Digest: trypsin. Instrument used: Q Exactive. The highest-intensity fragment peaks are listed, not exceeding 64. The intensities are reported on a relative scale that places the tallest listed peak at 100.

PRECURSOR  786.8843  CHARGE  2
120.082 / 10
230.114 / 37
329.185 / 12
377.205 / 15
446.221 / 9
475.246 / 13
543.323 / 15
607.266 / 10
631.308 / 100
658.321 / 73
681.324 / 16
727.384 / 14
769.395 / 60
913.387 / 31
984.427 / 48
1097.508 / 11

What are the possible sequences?
TQVFIAHEGDHYR
Assignment confidence: confident, 99%
Other candidates: -

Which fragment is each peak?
[(120.08, "immonium F"), (230.11, "b2"), (329.19, "b3"), (475.25, "y3"), (913.39, "y7"), (984.43, "y8"), (1097.51, "y9")]

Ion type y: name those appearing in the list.
y3, y7, y8 and y9.

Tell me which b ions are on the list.
b2 and b3.

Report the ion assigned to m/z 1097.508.
At m/z 1097.508: y9, corresponding to the last 9 residues (IAHEGDHYR), charge 1+.